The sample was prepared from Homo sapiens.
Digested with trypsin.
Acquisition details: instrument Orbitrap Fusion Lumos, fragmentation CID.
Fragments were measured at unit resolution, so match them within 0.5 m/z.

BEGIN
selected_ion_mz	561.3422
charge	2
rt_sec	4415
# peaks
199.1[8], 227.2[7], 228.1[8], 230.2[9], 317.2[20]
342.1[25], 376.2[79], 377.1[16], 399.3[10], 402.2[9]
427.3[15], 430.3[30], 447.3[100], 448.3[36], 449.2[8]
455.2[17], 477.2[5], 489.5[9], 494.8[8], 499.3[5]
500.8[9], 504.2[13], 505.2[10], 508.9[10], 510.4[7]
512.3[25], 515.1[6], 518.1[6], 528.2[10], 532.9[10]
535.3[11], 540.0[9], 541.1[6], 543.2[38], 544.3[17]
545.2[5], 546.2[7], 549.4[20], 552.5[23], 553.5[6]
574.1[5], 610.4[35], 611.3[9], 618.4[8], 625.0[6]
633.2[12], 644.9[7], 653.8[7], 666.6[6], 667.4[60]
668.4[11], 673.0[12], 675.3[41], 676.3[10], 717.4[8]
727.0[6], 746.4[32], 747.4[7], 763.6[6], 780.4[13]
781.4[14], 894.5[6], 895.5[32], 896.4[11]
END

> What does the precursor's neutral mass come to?
Take the m/z, subtract 1.00728, multiply what remains by 2, and you get 1120.670 Da.

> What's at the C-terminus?
Lysine (K)

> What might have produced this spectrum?
IIDLGYAK[TMT6plex], 99%

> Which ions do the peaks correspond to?
447.3 y_2 | 376.2 y_1 | 667.4 y_4 | 675.3 b_6 | 448.3 y_2 isotope | 610.4 y_3 | 895.5 y_6 | 746.4 b_7 | 430.3 y_2-NH3 | 342.1 b_3 | 512.3 b_5 | 552.5 p-H2O^2 | 455.2 b_4 | 377.1 y_1 isotope | 427.3 a_4 | 780.4 y_5 | 668.4 y_4 isotope | 896.4 y_6 isotope | 676.3 b_6 isotope | 611.3 y_3 isotope | 199.1 a_2 | 227.2 b_2 | 747.4 b_7 isotope

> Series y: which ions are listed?
y1, y2, y3, y4, y5 and y6.

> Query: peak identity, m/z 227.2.
m/z 227.2: b_2, the first 2 residues (II), charge 1+.

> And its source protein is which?
Inhibitor of nuclear factor kappa-B kinase subunit alpha (CHUK, O15111), residues 163 to 170; the same sequence is also encoded elsewhere (other genes: 1).